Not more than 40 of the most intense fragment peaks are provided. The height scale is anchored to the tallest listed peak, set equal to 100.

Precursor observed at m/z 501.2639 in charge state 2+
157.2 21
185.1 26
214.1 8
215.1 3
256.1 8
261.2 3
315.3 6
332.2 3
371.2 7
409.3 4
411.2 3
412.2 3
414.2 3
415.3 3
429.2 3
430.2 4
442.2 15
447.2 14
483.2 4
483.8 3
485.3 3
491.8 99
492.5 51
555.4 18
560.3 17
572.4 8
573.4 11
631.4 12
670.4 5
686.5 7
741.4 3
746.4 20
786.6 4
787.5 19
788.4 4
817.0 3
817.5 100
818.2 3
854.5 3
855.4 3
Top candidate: AIADALDANK [99%]
Modifications: none
Mass error: -5.7 ppm
Intensity explained: 73%
Backbone bonds with an ion: 8 of 9
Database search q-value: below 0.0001
Protein: Uncharacterized protein (AB1Y20_004064, A0AB34J6S8)
Position in protein: 192-201
Species: Prymnesium parvum
Neutral mass: 1000.513 Da
Stretches of unproven order: A1-I2
Peak identities: 817.5 -> y8+, 491.8 -> precursor-H2O++, 185.1 -> b2+, 157.2 -> a2+, 746.4 -> y7+, 555.4 -> b6+, 560.3 -> y5+, 442.2 -> b5+, 447.2 -> y4+, 631.4 -> y6+, 256.1 -> b3+, 371.2 -> b4+, 315.3 -> y3-NH3+, 670.4 -> b7+, 409.3 -> y8++, 430.2 -> y4-NH3+, 414.2 -> a5+, 332.2 -> y3+, 429.2 -> y4-H2O+, 261.2 -> y2+, 741.4 -> b8+, 855.4 -> b9+

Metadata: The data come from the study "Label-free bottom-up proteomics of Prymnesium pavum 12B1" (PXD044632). Species: Prymnesium parvum. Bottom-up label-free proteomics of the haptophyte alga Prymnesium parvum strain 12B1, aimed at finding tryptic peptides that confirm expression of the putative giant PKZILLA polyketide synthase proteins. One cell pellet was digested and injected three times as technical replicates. Conditions of this sample: strain: 12B1; material: lyophilized cell pellet; extract: tryptic peptides (urea/SDS lysate). Peptides were produced with trypsin as the protease. Spectra were acquired by CID fragmentation; the instrument was Orbitrap Fusion. Fragment tolerance: 0.5 m/z.